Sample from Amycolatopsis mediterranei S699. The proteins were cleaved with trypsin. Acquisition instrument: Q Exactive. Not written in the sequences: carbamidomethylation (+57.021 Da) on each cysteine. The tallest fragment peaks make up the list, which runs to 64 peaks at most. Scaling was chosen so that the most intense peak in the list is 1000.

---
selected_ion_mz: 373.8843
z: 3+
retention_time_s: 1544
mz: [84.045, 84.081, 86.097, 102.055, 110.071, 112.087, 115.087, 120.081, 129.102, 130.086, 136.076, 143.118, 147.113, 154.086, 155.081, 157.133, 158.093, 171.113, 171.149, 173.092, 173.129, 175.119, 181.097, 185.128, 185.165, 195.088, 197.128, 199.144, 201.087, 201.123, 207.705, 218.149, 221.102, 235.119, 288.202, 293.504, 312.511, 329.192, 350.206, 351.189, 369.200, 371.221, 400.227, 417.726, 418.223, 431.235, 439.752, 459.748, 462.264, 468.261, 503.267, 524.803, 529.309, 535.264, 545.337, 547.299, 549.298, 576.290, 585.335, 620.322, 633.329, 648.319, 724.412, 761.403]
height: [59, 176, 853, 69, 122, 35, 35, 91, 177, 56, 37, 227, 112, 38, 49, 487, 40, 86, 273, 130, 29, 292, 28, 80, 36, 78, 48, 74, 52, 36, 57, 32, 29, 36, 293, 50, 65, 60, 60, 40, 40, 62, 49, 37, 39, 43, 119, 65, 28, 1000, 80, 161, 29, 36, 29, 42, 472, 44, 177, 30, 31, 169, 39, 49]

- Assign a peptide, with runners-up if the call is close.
  ALGHRPAELR
Est. probability: 99%

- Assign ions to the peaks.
  84.045 Imm-E-H2O, 86.097 Imm-L/I, 102.055 Imm-E, 110.071 Imm-H, 112.087 Imm-R-NH3, 143.118 int LG-CO, 157.133 a2, 158.093 y1-NH3, 171.113 int LG, 173.092 int AE-CO, 175.119 y1, 185.128 b2, 195.088 int GH, 201.087 int AE, 288.202 y2, 293.504 y7+++, 312.511 y8+++, 350.206 y9+++, 351.189 int GHR, 371.221 y6++, 431.235 y7-NH3++, 439.752 y7++, 459.748 y8-NH3++, 468.261 y8++, 524.803 y9++, 585.335 y5, 724.412 y6-NH3